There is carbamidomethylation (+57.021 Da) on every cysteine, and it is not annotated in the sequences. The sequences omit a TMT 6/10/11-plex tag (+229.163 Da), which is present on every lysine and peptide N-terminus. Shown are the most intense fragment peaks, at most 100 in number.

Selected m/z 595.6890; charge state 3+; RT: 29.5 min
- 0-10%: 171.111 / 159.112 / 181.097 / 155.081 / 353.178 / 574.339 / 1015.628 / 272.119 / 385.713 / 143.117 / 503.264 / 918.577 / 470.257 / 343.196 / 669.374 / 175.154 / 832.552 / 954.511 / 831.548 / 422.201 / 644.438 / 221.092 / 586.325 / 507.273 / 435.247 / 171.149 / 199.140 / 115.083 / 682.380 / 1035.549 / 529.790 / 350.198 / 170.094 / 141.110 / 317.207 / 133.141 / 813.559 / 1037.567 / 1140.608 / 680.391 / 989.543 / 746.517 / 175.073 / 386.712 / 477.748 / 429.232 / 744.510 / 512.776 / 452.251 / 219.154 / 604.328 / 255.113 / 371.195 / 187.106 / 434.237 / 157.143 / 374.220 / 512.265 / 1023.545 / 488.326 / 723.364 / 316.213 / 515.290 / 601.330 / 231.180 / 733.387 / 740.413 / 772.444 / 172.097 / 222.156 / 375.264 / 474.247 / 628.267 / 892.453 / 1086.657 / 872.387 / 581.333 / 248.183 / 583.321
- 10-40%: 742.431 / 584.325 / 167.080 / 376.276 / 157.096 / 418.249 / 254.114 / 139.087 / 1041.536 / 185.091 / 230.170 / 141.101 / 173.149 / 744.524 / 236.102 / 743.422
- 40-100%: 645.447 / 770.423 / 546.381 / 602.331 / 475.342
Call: STPSPAPSSVVAVK
Confidence: 99%
Calculated mass: 1784.0449 Da
Cleavages seen: 12 of 13
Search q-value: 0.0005
Order not shown by the fragments: P3-S4
Fragment ions: 143.117: VA-CO internal; 157.096: PS-CO internal; 159.112: SV-CO internal; 167.080: PS-H2O internal; 171.111: VA internal; 185.091: PS internal; 187.106: SV internal; 230.170: cleaved tag; 317.207: b_1; 353.178: PSPA internal; 376.276: y_1; 418.249: b_2; 470.257: PSSVV internal; 475.342: y_2; 546.381: y_3; 574.339: a_4; 584.325: b_4-H2O; 602.331: b_4; 645.447: y_4; 742.431: a_6; 744.524: y_5; 770.423: b_6; 831.548: y_6; 832.552: y_6 iso1; 918.577: y_7; 954.511: b_8; 1015.628: y_8; 1023.545: b_9-H2O; 1041.536: b_9; 1086.657: y_9; 1140.608: b_10

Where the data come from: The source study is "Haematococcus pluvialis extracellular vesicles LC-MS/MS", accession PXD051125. EVs isolated from culture medium; proteins extracted with an exosome protein kit, reduced with DTT, alkylated with iodoacetamide, trypsin digested, C18 desalted, TMT labelled, HPLC fractionated, LC-MS/MS, MaxQuant. Recorded for this sample: organism: Haematococcus pluvialis; material: extracellular vesicles from culture medium; treatment: high light (350 µmol/m2/s) and sodium acetate (45 mM) stress; extract: exosome protein extraction kit, tryptic peptides; method: TMT labelling, HPLC fractionation, LC-MS/MS. Digestion enzyme: trypsin.